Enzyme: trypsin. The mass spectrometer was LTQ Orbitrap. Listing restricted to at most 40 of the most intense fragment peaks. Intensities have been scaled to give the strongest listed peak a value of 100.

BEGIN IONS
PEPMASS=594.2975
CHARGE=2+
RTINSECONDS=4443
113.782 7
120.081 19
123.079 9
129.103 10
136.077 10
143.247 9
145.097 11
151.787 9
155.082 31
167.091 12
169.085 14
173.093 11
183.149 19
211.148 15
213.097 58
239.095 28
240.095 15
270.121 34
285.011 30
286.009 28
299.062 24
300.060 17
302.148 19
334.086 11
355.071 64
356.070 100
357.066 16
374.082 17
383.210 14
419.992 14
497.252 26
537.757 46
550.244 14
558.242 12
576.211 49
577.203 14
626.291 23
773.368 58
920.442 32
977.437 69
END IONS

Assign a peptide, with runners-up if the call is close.
LPGFFENLGHG, probability 0.99

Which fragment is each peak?
y2 at 213.10, y3 at 270.12, y4 at 383.21, y5 at 497.25, y6 at 626.29, y7 at 773.37, y8 at 920.44, y9 at 977.44, y10(2+) at 537.76, b2 at 211.15, a2 at 183.15, PG internal at 155.08, imm(F) at 120.08

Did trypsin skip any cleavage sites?
Missed sites: 0.

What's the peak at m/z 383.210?
At m/z 383.210 the ion is y4, which denotes the last 4 residues (LGHG), charge 1+.

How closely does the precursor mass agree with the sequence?
The calculated m/z is 594.2958, so the error is +2.8 ppm.

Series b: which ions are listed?
b2.